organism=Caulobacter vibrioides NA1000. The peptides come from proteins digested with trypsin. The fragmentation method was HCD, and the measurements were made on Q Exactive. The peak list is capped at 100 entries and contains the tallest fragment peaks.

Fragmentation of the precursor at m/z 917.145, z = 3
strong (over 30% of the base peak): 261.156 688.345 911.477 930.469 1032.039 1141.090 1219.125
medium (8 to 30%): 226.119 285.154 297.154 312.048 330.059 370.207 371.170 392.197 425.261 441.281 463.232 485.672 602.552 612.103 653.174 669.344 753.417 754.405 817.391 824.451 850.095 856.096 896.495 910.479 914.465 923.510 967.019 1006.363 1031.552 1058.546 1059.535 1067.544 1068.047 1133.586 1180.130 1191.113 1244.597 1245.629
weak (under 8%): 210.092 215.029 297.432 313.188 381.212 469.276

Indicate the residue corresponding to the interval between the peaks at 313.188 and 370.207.
The gap is 57.019, which matches glycine (G), residue mass 57.021.

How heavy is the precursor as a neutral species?
2748.413 Da, from (m/z − 1.00728) × 3.

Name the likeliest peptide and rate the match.
LAQGVFAHVRPTLDWQIEPQAMNK - 0.99

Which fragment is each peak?
internal PQ at 226.119 | y2 at 261.156 | internal QGV at 285.154 | internal PQA at 297.154 | b3 at 313.188 | b4 at 370.207 | y3 at 392.197 | a5 at 441.281 | y4 at 463.232 | b5 at 469.276 | y6 at 688.345 | b14^2+ at 753.417 | y7 at 817.391 | b8 at 824.451 | b16^2+ at 910.479 | precursor-NH3^3+ at 911.477 | b9 at 923.510 | y8 at 930.469 | b17^2+ at 967.019 | b18^2+ at 1031.552 | y17^2+ at 1032.039 | y9 at 1058.546 | y18^2+ at 1067.544 | y18^2+ isotope at 1068.047 | y19^2+ at 1141.090 | y21^2+ at 1219.125 | y10 at 1244.597